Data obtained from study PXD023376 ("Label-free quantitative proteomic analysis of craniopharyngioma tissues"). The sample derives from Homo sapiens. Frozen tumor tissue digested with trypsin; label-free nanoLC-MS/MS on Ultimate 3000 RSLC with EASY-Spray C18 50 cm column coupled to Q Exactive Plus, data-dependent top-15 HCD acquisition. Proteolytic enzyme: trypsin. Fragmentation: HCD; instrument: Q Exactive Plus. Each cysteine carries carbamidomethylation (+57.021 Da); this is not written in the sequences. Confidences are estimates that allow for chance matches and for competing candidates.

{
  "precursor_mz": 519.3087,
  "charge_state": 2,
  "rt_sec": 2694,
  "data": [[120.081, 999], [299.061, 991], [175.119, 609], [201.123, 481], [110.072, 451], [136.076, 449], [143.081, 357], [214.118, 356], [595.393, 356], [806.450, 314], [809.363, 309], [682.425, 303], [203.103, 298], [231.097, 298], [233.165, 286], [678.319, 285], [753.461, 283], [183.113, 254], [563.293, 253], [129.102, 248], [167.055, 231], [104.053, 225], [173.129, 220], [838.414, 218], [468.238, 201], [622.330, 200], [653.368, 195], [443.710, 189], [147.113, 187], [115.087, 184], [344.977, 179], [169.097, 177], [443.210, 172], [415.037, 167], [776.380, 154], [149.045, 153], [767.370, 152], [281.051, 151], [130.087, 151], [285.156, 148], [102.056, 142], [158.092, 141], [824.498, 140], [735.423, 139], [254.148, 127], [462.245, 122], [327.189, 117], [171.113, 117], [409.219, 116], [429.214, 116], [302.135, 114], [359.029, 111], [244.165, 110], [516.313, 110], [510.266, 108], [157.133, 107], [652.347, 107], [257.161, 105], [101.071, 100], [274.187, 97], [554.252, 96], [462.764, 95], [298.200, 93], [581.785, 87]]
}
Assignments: y1 (175.119) | b2 (143.081) | b3 (214.118) | y7 (753.461) | b8 (653.368) | a2 (115.087) | b4 (285.156) | y1-NH3 (158.092) | y8 (824.498) | a4 (257.161)
Best candidate: AAAASPAILPR, 65%; or AAAASAPILPR, 15%